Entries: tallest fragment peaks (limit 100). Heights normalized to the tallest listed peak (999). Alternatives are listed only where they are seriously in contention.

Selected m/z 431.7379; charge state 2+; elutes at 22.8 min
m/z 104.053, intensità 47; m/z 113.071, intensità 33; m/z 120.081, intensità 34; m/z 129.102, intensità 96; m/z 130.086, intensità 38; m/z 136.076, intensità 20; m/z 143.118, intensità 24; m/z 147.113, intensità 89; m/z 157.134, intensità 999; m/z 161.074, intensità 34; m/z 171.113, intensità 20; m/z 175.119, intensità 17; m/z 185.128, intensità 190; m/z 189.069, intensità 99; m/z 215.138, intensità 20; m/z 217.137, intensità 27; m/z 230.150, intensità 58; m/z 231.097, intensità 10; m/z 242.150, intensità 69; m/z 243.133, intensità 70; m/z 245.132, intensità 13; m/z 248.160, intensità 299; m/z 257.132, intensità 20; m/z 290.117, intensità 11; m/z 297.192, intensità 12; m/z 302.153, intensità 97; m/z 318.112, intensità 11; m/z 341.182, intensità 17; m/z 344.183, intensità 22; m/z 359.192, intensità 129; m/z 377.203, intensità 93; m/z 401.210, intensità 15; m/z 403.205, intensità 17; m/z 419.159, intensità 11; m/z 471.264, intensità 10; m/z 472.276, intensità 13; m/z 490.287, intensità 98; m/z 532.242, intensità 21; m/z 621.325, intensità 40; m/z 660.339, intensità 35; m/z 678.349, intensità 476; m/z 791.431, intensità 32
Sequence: ALGMIETK (secure)
Modifications: none | Cleavages seen: 7 of 7 | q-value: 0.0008 | Precursor neutral mass: 861.461 Da | Specificity: one end was not made by the enzyme
Peak identities: 104.05 (imm. M), 129.10 (y1-H2O), 130.09 (y1-NH3), 143.12 (internal LG-CO), 147.11 (y1), 157.13 (a2), 161.07 (internal GM-CO), 171.11 (internal LG), 185.13 (b2), 189.07 (internal GM), 215.14 (internal IE-CO), 217.14 (internal MI-CO), 230.15 (y2-H2O), 231.10 (internal ET), 242.15 (b3), 243.13 (internal IE), 245.13 (internal MI), 248.16 (y2), 302.15 (internal LGM), 344.18 (internal IET), 359.19 (y3-H2O), 377.20 (y3), 472.28 (y4-H2O), 490.29 (y4), 621.33 (y5), 660.34 (y6-H2O), 678.35 (y6), 791.43 (y7)

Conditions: The sample was digested using trypsin. MS/MS on Q Exactive HF, fragmentation by HCD.